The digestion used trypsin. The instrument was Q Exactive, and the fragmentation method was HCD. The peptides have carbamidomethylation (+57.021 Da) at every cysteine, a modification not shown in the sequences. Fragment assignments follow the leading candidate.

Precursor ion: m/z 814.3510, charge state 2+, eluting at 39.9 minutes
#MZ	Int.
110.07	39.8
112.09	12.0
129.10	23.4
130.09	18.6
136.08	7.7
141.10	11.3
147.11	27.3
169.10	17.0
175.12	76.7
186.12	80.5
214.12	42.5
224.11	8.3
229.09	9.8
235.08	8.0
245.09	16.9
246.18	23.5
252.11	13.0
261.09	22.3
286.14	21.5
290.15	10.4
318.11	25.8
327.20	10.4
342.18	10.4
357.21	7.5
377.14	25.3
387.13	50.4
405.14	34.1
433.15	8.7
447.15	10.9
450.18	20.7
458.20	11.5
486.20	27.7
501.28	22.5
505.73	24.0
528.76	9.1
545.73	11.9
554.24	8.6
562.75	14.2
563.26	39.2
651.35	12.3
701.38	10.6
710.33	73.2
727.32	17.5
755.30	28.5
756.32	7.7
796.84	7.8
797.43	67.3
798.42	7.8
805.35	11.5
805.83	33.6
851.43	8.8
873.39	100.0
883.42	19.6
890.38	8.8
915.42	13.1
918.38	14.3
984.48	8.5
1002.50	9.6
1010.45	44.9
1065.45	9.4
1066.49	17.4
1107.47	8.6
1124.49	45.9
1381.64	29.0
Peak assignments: imm H (110.07), imm R-NH3 (112.09), imm Y (136.08), y1+ (175.12), int. VN-CO (186.12), int. VN (214.12), int. NH-CO (224.11), int. NH (252.11), b2+ (261.09), y2+ (290.15), b3+ (318.11), a4+ (377.14), b4-H2O+ (387.13), b4+ (405.14), y3-NH3+ (433.15), y3+ (450.18), b5-H2O+ (486.20), y7++ (505.73), y8-NH3++ (554.24), y8++ (562.75), y4+ (563.26), y5+ (710.33), a7+ (727.32), b7+ (755.30), precursor-H2O++ (805.35), precursor-NH3++ (805.83), y6+ (873.39), a8+ (890.38), b8+ (918.38), y7+ (1010.45), b9+ (1065.45), y8-NH3+ (1107.47), y8+ (1124.49)
Possible peptides:
* YN(-17.03)GSVNHYFLCDR [moderate, 70%]
Observed mass: 1626.687 Da